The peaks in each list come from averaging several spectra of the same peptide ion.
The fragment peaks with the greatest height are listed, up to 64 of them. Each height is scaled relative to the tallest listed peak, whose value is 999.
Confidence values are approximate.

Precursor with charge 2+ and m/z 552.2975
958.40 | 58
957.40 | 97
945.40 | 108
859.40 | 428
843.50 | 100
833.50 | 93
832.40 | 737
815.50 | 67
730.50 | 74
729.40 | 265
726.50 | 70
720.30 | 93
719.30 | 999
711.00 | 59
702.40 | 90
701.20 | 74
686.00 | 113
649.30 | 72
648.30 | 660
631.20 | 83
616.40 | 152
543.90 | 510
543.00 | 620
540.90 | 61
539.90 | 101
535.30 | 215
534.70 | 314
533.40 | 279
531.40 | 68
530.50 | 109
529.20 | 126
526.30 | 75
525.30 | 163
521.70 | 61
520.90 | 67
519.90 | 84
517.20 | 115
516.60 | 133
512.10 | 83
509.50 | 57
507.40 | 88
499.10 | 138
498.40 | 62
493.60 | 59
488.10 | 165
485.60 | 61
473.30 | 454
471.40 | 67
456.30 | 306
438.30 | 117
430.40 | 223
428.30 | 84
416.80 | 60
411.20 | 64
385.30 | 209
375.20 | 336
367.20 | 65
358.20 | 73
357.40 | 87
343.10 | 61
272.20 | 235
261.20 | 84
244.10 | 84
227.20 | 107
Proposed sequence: SAILAC[Carbamidomethyl]INNK - 99%
Modifications: carbamidomethylation on C6
Formula: C46H82N14O15S
Explained intensity: 56%
Backbone bonds with an ion: 8 of 9
Order taken from the database: S1-A2
Ion assignments:
244.10 a(3) or y(2)-NH3
261.20 y(2)
272.20 b(3)
367.20 b(4)-H2O
375.20 y(3)
385.30 b(4)
416.80 y(7)++
428.30 a(5)
438.30 b(5)-H2O
456.30 b(5)
473.30 y(8)++
543.00 precursor-H2O++
616.40 b(6)
648.30 y(5)
649.30 y(5) 13C
719.30 y(6)
720.30 y(6) 13C
729.40 b(7)
730.50 b(7) 13C
832.40 y(7)
833.50 y(7) 13C
843.50 b(8)
945.40 y(8)
957.40 b(9)
958.40 b(9) 13C

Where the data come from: The analysed material came from Schizosaccharomyces pombe. Which fragmentation method? CID. Fragment masses are of low resolution, good to about 0.5 m/z.